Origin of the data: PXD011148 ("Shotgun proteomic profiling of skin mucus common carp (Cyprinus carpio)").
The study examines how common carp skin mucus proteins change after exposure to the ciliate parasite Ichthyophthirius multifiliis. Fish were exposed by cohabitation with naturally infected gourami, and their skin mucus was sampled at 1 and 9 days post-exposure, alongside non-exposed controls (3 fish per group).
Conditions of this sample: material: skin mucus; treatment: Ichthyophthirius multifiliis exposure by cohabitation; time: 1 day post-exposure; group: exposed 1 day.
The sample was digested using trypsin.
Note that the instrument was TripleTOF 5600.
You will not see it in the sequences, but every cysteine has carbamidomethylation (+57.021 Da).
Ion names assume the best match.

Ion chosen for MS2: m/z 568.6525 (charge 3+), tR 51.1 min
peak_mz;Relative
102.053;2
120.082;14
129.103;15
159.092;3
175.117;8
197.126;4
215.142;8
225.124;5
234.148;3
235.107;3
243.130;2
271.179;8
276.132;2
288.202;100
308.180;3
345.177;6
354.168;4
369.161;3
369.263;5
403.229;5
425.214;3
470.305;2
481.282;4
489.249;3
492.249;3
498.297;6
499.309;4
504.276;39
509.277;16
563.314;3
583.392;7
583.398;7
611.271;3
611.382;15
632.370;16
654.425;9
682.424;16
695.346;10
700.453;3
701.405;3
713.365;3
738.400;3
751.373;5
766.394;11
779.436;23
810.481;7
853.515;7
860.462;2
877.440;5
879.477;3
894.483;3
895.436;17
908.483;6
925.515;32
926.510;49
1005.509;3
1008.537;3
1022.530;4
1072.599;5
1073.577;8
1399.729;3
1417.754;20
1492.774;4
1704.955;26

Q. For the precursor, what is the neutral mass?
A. Multiplying (m/z − 1.00728) by 3 gives a neutral mass of 1702.936 Da.

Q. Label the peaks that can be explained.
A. [(120.08, "F immonium"), (175.12, "y1"), (271.18, "y2-NH3"), (288.20, "y2"), (308.18, "y5-NH3²⁺"), (345.18, "internal-KTD"), (369.26, "b3"), (403.23, "y3"), (470.31, "a4"), (481.28, "b4-NH3"), (498.30, "b4"), (504.28, "y4"), (583.39, "a5"), (611.38, "b5"), (632.37, "y5"), (654.43, "a6"), (682.42, "b6"), (779.44, "y6"), (810.48, "b7"), (877.44, "y7-NH3"), (894.48, "y7"), (908.48, "b8-NH3"), (925.52, "b8"), (1005.51, "y8-NH3"), (1022.53, "y8"), (1072.60, "b9"), (1399.73, "b12-NH3")]

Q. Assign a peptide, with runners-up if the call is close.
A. LVREIAQDFKTDLR, very strong, 99%

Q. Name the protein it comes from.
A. Uncharacterized protein si:ch211-113a14.6 isoform X2 (si:ch211-113a14.6, A0A9Q9VV25), residues 177 to 190 (other genes whose proteins hold it: 58).

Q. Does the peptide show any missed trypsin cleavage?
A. 2 (after R3 and K10).

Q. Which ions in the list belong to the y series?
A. y1, y2, y3, y4, y5, y6, y7 and y8.

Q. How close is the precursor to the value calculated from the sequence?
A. The theoretical m/z is 568.6528, which gives an error of -0.6 ppm.